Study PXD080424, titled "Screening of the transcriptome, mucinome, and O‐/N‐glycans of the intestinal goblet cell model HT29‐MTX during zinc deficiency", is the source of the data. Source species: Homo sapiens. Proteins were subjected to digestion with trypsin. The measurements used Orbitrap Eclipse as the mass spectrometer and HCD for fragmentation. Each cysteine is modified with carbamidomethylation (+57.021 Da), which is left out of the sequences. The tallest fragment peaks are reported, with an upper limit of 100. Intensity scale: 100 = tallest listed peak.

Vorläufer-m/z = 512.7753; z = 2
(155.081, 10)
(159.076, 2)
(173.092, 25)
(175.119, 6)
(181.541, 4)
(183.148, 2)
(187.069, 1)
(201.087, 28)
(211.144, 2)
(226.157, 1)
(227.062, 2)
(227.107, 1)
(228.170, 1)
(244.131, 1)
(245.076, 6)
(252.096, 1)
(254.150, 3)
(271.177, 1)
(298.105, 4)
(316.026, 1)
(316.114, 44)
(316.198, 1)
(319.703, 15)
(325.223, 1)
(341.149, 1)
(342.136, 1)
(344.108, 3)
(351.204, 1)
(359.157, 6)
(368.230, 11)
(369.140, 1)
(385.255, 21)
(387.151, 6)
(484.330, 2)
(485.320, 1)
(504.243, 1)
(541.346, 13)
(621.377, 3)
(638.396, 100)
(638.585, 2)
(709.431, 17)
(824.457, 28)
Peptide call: AEDAPGVPLR (99%)
Modifications: none
Chemical formula: C44H73N13O15
Precursor error: +1.1 ppm
Matched intensity: 92%
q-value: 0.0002
Taxon: Homo sapiens
Measured neutral mass: 1023.536 Da
Peak labels: 175.119 [y1], 385.255 [y3], 541.346 [y5], 271.177 [y5 2+], 638.396 [y6], 319.703 [y6 2+], 709.431 [y7], 824.457 [y8], 201.087 [b2], 316.114 [b3], 387.151 [b4], 368.230 [y3-NH3], 621.377 [y6-NH3], 298.105 [b3-H2O], 369.140 [b4-H2O], 173.092 [a2], 359.157 [a4], 155.081 [internal-PG], 183.148 [internal-PL-CO], 211.144 [internal-PL], 245.076 [internal-ED], 254.150 [internal-PGV], 351.204 [internal-PGVP]